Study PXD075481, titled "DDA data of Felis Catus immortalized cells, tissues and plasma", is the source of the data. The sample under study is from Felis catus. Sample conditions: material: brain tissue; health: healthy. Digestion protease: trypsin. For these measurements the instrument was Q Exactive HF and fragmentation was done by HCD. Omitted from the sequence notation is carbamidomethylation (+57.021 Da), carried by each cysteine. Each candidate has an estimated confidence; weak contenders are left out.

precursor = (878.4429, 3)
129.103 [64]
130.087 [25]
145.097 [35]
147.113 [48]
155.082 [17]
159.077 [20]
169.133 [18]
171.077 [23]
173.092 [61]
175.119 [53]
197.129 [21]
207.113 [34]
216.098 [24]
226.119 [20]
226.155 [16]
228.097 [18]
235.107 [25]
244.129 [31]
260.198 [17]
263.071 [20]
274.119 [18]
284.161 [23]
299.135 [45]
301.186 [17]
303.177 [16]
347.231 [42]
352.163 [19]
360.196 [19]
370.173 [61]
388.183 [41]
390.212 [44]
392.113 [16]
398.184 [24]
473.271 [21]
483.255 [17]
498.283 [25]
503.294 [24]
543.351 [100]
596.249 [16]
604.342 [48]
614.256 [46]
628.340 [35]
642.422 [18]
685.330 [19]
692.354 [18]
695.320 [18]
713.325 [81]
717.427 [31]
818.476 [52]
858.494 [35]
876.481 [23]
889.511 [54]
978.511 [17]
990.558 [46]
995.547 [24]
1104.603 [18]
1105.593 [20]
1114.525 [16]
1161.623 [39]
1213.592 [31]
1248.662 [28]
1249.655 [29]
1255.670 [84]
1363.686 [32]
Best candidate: RPSGIPDRFSGTNSGNTATLTISGAR
How sure: 90%
Alternatives: none close
Mods: none
Formula: C109H181N37O39
Error: -9.4 ppm
Explained intensity: 27%
Bonds covered: 12 of 25
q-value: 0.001
What each peak is:
ion	m/z
y1	175.12
int SGA	216.10
y3	303.18
int NTAT	388.18
y4	390.21
y5	503.29
y6	604.34
y7	717.43
y8	818.48
y9	889.51
y10	990.56
y11	1104.60
y12	1161.62
y13	1248.66
y13 M+1	1249.66